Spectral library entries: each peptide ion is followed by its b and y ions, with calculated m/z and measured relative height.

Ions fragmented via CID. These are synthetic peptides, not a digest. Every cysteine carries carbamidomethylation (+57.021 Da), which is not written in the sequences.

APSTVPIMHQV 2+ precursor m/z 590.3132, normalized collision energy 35
```text
169.097 <4> [b2]
246.145 <13> [y2]
256.129 <14> [b3]
314.168 <1> [y5++]
357.177 <26> [b4]
362.694 <29> [y6++]
383.204 <37> [y3]
412.228 <31> [y7++]
456.245 <287> [b5]
467.744 <22> [b9++]
506.268 <13> [y9++]
514.244 <51> [y4]
531.774 <238> [b10++]
553.298 <21> [b6]
554.795 <131> [y10++]
627.328 <14> [y5]
666.382 <17> [b7]
724.381 <1000> [y6]
797.423 <12> [b8]
823.449 <57> [y7]
924.497 <30> [y8]
934.482 <42> [b9]
1011.529 <69> [y9]
1062.540 <11> [b10]
1108.582 <1> [y10]
```

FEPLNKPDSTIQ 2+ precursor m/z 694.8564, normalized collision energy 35
```text
260.160 <13> [y2]
277.118 <50> [b2]
361.208 <1> [y3]
365.200 <1> [b6++]
374.171 <4> [b3]
448.240 <8> [y4]
451.733 <4> [y8++]
471.240 <2> [b8++]
487.255 <24> [b4]
508.275 <2> [y9++]
556.801 <1000> [y10++]
563.267 <3> [y5]
565.280 <14> [b10++]
601.298 <47> [b5]
621.322 <20> [y11++]
621.822 <71> [b11++]
660.320 <64> [y6]
729.393 <29> [b6]
788.415 <26> [y7]
826.446 <1> [b7]
902.458 <41> [y8]
941.473 <12> [b8]
1015.542 <6> [y9]
1028.505 <6> [b9]
1112.595 <142> [y10]
1129.552 <27> [b10]
1241.637 <11> [y11]
1242.636 <87> [b11]
```

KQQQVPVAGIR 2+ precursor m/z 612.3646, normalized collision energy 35
```text
175.119 <64> [y1]
257.161 <115> [b2]
258.169 <28> [y5++]
288.203 <12> [y2]
306.677 <22> [b5++]
345.224 <174> [y3]
356.229 <144> [y7++]
385.219 <133> [b3]
416.262 <195> [y4]
420.259 <5> [y8++]
440.256 <38> [b8++]
468.767 <49> [b9++]
484.288 <218> [y9++]
513.278 <58> [b4]
515.330 <73> [y5]
525.309 <43> [b10++]
548.317 <306> [y10++]
709.399 <17> [b6]
711.451 <411> [y7]
808.468 <89> [b7]
839.510 <404> [y8]
879.505 <72> [b8]
936.526 <42> [b9]
967.568 <1000> [y9]
1049.610 <108> [b10]
1095.627 <322> [y10]
```

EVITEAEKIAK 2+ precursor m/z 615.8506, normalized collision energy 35
```text
218.150 <77> [y2]
229.118 <215> [b2]
330.208 <10> [y6++]
331.234 <133> [y3]
342.202 <69> [b3]
394.729 <12> [y7++]
443.250 <58> [b4]
445.253 <241> [y8++]
450.737 <11> [b8++]
459.329 <230> [y4]
501.795 <1000> [y9++]
507.279 <7> [b9++]
551.329 <185> [y10++]
572.293 <46> [b5]
588.372 <153> [y5]
643.330 <55> [b6]
659.409 <442> [y6]
772.372 <79> [b7]
788.451 <402> [y7]
889.499 <804> [y8]
900.467 <65> [b8]
1002.583 <371> [y9]
1013.551 <102> [b9]
1084.589 <148> [b10]
1101.651 <1> [y10]
```

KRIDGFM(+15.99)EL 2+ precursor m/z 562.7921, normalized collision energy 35
```text
257.161 <1> [b4++]
261.145 <42> [y2]
285.203 <44> [b2]
359.206 <31> [b6++]
398.287 <32> [b3]
408.180 <115> [y3]
432.723 <132> [b7++]
497.245 <1000> [b8++]
513.314 <616> [b4]
555.248 <42> [y4]
570.336 <28> [b5]
612.270 <85> [y5]
717.404 <183> [b6]
727.297 <17> [y6]
840.381 <37> [y7]
864.440 <273> [b7]
993.482 <30> [b8]
996.482 <55> [y8]
```

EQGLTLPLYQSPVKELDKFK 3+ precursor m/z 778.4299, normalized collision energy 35
```text
258.108 <10> [b2]
269.155 <1> [y4++]
294.181 <2> [y2]
315.130 <2> [b3]
422.276 <26> [y3]
428.214 <8> [b4]
454.266 <4> [y7++]
529.262 <4> [b5]
537.303 <3> [y4]
552.327 <7> [y9++]
642.346 <14> [b6]
650.387 <7> [y5]
659.872 <16> [y11++]
739.398 <6> [b7]
741.404 <38> [y12++]
779.430 <1> [y6]
797.946 <12> [y13++]
842.451 <2> [b15++]
846.472 <1000> [y14++]
898.993 <2> [b16++]
903.014 <417> [y15++]
907.525 <1> [y7]
953.538 <804> [y16++]
956.507 <17> [b17++]
1006.593 <1> [y8]
1010.080 <23> [y17++]
1020.554 <7> [b18++]
1038.591 <289> [y18++]
1102.620 <4> [y19++]
1103.646 <4> [y9]
1143.604 <1> [b10]
1190.678 <1> [y10]
1230.636 <1> [b11]
1318.737 <1> [y11]
1327.689 <1> [b12]
1683.895 <1> [b15]
```

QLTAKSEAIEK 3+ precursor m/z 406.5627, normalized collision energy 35
```text
138.581 <7> [y2++]
147.113 <161> [y1]
195.123 <30> [y3++]
230.642 <111> [y4++]
242.150 <75> [b2]
271.668 <29> [b5++]
276.155 <178> [y2]
295.163 <23> [y5++]
315.184 <33> [b6++]
338.679 <386> [y6++]
343.198 <26> [b3]
389.239 <584> [y3]
402.727 <19> [y7++]
414.235 <22> [b4]
415.224 <30> [b8++]
438.245 <261> [y8++]
460.277 <592> [y4]
471.766 <79> [b9++]
488.769 <1000> [y9++]
536.288 <271> [b10++]
542.330 <34> [b5]
545.311 <176> [y10++]
589.319 <148> [y5]
629.362 <12> [b6]
676.351 <239> [y6]
804.446 <4> [y7]
829.441 <6> [b8]
875.483 <1> [y8]
942.525 <8> [b9]
```

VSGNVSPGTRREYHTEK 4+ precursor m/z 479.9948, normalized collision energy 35
```text
147.113 <2> [y1]
172.092 <1> [y4+++]
187.108 <36> [b2]
189.105 <1> [y3++]
226.447 <4> [y5+++]
244.129 <2> [b3]
269.461 <1> [y6+++]
276.155 <1> [y2]
321.495 <1> [y7+++]
339.166 <1> [y5++]
358.172 <7> [b4]
371.204 <1> [b11+++]
373.528 <1> [y8+++]
377.203 <1> [y3]
403.688 <1> [y6++]
407.211 <1> [y9+++]
414.218 <1> [b12+++]
426.218 <1> [y10+++]
457.241 <8> [b5]
458.569 <7> [y11+++]
468.572 <22> [b13+++]
481.738 <1> [y7++]
487.580 <42> [y12+++]
514.259 <3> [b14+++]
514.262 <3> [y4]
520.602 <53> [y13+++]
544.273 <1> [b6]
556.302 <1> [b11++]
558.617 <48> [y14+++]
559.789 <6> [y8++]
577.624 <1000> [y15+++]
590.955 <21> [b16+++]
606.634 <961> [y16+++]
610.313 <177> [y9++]
620.823 <1> [b12++]
638.823 <1> [y10++]
641.325 <1> [b7]
677.325 <2> [y5]
687.350 <4> [y11++]
698.347 <1> [b8]
730.866 <9> [y12++]
770.884 <1> [b14++]
780.400 <3> [y13++]
799.394 <1> [b9]
837.421 <2> [y14++]
```